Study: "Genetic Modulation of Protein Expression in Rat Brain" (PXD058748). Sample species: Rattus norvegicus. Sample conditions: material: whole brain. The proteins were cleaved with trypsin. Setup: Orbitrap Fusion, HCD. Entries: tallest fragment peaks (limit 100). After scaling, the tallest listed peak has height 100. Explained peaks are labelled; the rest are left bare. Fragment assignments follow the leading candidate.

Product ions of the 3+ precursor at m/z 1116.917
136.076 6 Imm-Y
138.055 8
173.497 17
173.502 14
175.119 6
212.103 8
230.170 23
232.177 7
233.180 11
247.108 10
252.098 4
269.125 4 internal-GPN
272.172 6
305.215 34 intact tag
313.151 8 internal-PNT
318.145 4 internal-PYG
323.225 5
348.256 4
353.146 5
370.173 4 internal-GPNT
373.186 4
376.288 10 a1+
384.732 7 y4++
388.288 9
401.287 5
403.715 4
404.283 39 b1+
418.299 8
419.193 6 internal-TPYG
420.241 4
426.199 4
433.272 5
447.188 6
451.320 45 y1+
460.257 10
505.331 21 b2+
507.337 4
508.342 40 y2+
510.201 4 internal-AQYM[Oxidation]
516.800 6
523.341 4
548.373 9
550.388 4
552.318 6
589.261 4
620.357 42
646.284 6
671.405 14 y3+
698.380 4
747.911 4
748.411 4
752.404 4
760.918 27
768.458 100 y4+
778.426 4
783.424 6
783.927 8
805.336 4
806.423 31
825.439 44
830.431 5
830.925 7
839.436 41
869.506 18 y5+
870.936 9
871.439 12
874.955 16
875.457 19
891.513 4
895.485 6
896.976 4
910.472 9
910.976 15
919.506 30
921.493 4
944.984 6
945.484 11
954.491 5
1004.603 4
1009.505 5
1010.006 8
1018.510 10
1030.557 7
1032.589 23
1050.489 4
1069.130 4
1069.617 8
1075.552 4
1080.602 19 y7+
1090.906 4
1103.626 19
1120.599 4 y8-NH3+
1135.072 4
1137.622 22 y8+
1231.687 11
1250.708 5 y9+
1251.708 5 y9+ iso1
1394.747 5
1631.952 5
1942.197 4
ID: [TMTpro]-VTNGELLAQYM[Oxidation]AEAASELGPNTPYGK[TMTpro]
Estimated probability: 0.90
Mods: a TMTpro tag on the N-terminus, oxidation on M11 and a TMTpro tag on K26 | Chemical formula: C135[13C]14H236N32[15N]4O48S | Calculated monoisotopic mass: 3347.7205 Da | Bond coverage: 10 of 25 | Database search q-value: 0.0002 | Neutral mass: 3347.729 Da